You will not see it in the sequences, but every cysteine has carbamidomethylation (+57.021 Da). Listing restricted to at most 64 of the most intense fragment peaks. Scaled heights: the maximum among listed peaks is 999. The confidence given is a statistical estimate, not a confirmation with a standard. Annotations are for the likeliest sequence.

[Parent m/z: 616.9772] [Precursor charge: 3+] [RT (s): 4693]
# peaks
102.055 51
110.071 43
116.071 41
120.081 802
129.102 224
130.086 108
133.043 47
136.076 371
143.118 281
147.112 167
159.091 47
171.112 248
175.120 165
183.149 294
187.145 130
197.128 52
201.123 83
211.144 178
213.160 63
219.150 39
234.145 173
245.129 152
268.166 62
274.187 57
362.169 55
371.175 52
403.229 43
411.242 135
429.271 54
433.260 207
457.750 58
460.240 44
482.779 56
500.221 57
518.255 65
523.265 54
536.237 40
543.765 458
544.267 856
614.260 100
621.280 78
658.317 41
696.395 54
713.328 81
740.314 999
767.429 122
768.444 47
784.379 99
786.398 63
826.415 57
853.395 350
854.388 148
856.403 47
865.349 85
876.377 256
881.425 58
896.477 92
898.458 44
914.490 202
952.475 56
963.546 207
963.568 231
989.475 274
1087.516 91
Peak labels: 175.120 = y1 +R; 523.265 = y4 +NSF; 740.314 = y6 +GC; 853.395 = y7 +I; 952.475 = y8 +V; 171.112 = b2 +GL; 143.118 = a2; 371.175 = int. PLC; 500.221 = int. PLCE; 614.260 = int. PLCEN; 713.328 = int. PLCENV; 102.055 = imm(E); 120.081 = imm(F); 133.043 = imm(C(cam))
Ranked matches:
1. GLIPLCENVIGCNSFR (prob. 85%)
Modifications: only the fixed ones | Theoretical neutral mass: 1847.9022 Da | Mass error: +4.1 ppm | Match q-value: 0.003

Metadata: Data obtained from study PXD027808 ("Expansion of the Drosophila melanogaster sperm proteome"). The sample was taken from Drosophila melanogaster. Sample details: strain: w1118; material: sperm from seminal vesicles; time: 7 days old; medium: cornmeal medium. The peptides result from digestion with trypsin. Recorded on Q Exactive.